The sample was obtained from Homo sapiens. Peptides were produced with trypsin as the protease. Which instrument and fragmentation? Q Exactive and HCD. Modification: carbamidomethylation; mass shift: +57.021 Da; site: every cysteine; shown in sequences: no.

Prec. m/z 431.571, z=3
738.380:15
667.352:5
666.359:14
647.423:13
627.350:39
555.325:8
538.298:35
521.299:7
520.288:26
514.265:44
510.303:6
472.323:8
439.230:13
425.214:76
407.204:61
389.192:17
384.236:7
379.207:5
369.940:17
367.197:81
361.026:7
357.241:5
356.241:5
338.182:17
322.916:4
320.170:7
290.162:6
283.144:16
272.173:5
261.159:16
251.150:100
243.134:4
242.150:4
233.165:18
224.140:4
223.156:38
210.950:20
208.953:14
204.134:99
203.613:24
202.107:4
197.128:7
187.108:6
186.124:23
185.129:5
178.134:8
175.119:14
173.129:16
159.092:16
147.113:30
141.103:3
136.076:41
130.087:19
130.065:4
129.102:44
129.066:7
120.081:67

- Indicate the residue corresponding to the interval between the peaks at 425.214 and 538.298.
  Observed 113.084, residue mass 113.084, matched to leucine or isoleucine (L/I).

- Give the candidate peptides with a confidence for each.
  1) HLSSLQLFYGK [99%]

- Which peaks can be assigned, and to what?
  imm. F (120.08), y1-H2O (129.10), y1-NH3 (130.09), imm. Y (136.08), y1 (147.11), y2-H2O (186.12), y2-NH3 (187.11), y2 (204.13), a2 (223.16), internal LF-CO (233.17), internal LQ (242.15), b2 (251.15), internal LF (261.16), b3-H2O (320.17), b3 (338.18), y3 (367.20), b4-H2O (407.20), b4 (425.21), a5 (510.30), y4 (514.27), b5-H2O (520.29), b5 (538.30), y5 (627.35), b6 (666.36), y6-NH3 (738.38)

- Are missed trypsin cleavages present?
  Zero missed sites.

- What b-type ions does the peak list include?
  b2, b3, b4, b5 and b6.